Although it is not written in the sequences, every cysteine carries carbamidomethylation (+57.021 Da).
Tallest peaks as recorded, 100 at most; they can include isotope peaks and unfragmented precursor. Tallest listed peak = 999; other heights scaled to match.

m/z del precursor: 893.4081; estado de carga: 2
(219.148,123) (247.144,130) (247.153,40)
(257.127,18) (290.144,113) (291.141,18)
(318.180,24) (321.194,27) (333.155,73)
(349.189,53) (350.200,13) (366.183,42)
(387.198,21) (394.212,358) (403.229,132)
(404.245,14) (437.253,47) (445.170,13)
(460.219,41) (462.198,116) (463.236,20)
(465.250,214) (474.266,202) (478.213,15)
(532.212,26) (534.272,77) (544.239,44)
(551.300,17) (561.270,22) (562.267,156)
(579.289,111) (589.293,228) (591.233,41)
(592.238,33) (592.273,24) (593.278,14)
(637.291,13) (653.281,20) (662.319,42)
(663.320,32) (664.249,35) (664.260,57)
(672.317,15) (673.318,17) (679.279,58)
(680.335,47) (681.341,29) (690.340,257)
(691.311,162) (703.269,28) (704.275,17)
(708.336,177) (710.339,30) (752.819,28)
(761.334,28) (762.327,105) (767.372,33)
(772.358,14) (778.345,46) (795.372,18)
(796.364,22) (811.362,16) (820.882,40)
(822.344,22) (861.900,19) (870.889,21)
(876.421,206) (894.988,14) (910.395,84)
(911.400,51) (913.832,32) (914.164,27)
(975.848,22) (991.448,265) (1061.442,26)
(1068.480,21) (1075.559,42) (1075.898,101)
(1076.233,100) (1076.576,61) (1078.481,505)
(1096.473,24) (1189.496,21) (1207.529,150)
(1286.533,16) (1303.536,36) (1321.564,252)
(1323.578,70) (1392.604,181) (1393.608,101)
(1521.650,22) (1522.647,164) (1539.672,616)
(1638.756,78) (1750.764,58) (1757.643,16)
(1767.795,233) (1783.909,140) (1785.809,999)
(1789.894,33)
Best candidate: FVFANESDWTDALDR (0.99)
PTMs: none
Calculated mass: 1784.8006 Da
Precursor error: +0.6 ppm
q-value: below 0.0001
From protein: M61 glycyl aminopeptidase (CCNA_02622, A0A0H3CCL1)
Taxon: Caulobacter vibrioides
Order taken from the database: F1-V2, D14-R15
Peak labels:
a2+	219.15
b2+	247.14
y2+	290.14
VFA internal	318.18
FAN internal	333.16
b3+	394.21
y3+	403.23
a4+	437.25
FANE internal	462.20
b4+	465.25
y4+	474.27
a5+	551.30
b5-NH3+	562.27
b5+	579.29
y5+	589.29
y6-NH3+	673.32
y6+	690.34
b6-NH3+	691.31
b6+	708.34
y13-H2O++	761.33
a7+	767.37
b7-NH3+	778.35
b7+	795.37
y14-NH3++	811.36
y7+	876.42
b8+	910.40
b8+ 13C	911.40
y8+	991.45
a9+	1068.48
y9+	1078.48
b9+	1096.47
y10+	1207.53
y11+	1321.56
y12+	1392.60
y12+ 13C	1393.61
y13-H2O+	1521.65
y13-NH3+	1522.65
y13+	1539.67
precursor+	1785.81

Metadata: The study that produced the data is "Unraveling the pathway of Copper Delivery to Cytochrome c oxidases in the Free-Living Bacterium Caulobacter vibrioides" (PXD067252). Source species: Caulobacter vibrioides NA1000. Sample conditions: strain: NA1000; material: whole cells. Proteolysis was carried out with trypsin. The instrument was timsTOF Pro.